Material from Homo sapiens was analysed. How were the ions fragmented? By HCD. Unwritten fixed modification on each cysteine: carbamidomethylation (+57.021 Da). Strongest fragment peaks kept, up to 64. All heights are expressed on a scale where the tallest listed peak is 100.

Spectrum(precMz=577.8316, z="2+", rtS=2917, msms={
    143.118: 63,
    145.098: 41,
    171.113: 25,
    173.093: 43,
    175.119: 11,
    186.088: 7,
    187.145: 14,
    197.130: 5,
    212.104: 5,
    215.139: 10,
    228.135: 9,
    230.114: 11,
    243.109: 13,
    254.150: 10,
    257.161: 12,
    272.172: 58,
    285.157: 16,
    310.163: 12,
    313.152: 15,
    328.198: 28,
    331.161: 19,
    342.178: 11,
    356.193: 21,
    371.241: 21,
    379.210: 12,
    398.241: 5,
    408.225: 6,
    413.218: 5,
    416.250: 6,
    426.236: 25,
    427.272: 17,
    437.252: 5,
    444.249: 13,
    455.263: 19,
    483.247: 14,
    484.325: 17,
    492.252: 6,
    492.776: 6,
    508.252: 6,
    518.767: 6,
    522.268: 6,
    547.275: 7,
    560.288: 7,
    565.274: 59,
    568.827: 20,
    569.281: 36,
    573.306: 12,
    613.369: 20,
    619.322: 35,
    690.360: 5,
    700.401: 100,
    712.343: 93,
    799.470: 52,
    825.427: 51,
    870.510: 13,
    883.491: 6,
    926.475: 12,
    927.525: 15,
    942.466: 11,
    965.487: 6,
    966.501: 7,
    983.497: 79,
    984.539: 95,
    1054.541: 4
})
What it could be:
- GIGGAVSELVPR | 0.99
Molecular formula: C50H87N15O16 | Precursor mass error: +2.7 ppm | Bond coverage: 10 of 11 | Protein: Protocadherin alpha-3 (PCDHA3, Q9Y5H8) | Location: 572-583 | Protein's organism: Homo sapiens
Identified fragments: {"143.118": "a2", "171.113": "b2", "175.119": "y1", "186.088": "internal GGA", "197.130": "internal VP", "228.135": "b3", "257.161": "a4", "272.172": "y2", "285.157": "b4", "328.198": "a5", "356.193": "b5", "371.241": "y3", "437.252": "b6-H2O", "455.263": "b6", "484.325": "y4", "492.776": "y10++", "568.827": "p-H2O++", "613.369": "y5", "700.401": "y6", "799.470": "y7", "870.510": "y8", "883.491": "b10", "927.525": "y9"}